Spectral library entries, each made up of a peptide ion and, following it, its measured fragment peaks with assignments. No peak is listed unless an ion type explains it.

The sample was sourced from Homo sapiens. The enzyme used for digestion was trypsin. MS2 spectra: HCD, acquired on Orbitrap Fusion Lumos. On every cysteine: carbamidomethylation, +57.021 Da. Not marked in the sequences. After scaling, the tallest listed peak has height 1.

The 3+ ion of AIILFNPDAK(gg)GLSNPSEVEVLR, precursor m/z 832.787
157.133 : 0.28 a2
185.128 : 0.41 b2
199.179 : 0.10 internal II-CO
227.175 : 0.17 internal II
298.213 : 0.66 b3
411.297 : 0.27 b4
464.761 : 0.18 y8²⁺
526.266 : 0.14 internal PDAK(gg)
615.383 : 0.13 y5
696.366 : 0.11 internal PDAK(gg)GL
744.430 : 0.16 y6
806.940 : 0.14 y14²⁺
912.978 : 0.73 y16²⁺
928.509 : 1.00 y8
961.481 : 0.14 y17-NH3²⁺
969.999 : 0.30 y17²⁺
1034.537 : 0.11 y18-H2O²⁺
1042.550 : 0.26 y9
1043.537 : 0.38 y18²⁺
1100.079 : 0.20 y19²⁺
1129.584 : 0.54 y10
1299.689 : 0.70 y12
Probability correct: 0.99

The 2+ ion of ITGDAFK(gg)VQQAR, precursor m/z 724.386
502.271 : 0.62 y4
601.345 : 0.91 y5
667.848 : 0.49 y11²⁺
843.485 : 1.00 y6
990.537 : 0.95 y7
1233.632 : 0.78 y10
Probability correct: 0.99

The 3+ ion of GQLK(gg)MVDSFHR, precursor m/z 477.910
169.060 : 0.29 b2-NH3
175.118 : 0.55 y1
186.087 : 0.66 b2
312.180 : 0.44 y2
546.278 : 0.79 y4
567.280 : 0.38 y8²⁺
661.307 : 1.00 y5
760.383 : 0.56 y6
891.419 : 0.70 y7
Probability correct: 0.99

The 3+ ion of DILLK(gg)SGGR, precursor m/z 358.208
175.119 : 0.11 y1
201.123 : 1.00 a2
229.118 : 0.21 b2
289.161 : 0.10 y3
366.212 : 0.06 y6²⁺
376.194 : 0.50 y4
618.330 : 0.27 y5
731.419 : 0.09 y6
Probability correct: 0.99